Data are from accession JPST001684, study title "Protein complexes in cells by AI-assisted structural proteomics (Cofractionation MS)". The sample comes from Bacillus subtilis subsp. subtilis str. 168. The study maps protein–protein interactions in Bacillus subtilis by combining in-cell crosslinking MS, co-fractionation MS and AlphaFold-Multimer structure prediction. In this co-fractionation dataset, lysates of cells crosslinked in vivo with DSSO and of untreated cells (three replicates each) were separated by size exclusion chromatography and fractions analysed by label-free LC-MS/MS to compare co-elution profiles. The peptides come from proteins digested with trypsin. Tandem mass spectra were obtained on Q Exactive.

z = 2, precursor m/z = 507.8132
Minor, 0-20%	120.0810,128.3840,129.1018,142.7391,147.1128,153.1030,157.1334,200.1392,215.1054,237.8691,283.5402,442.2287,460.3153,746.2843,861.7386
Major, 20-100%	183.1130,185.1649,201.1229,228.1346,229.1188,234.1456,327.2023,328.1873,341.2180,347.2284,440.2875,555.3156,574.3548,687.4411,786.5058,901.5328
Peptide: LDVINLISK (secure)
Modifications: none
Theoretical neutral mass: 1013.6121 Da
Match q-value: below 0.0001
Source protein: Trehalose-6-phosphate hydrolase (treA, P39795)
Position in protein: 202-210
Taxon: Bacillus subtilis
Residues whose order the peaks leave open: none
Matched peaks:
- 147.1128: y1
- 234.1456: y2
- 347.2284: y3
- 460.3153: y4
- 574.3548: y5
- 687.4411: y6
- 786.5058: y7
- 901.5328: y8
- 229.1188: b2
- 328.1873: b3
- 555.3156: b5
- 129.1018: y1-18
- 201.1229: a2
- 200.1392: int(IN-28)
- 228.1346: int(IN)
- 327.2023: int(VIN)
- 341.2180: int(INL)
- 440.2875: int(VINL)
- 442.2287: int(DVIN)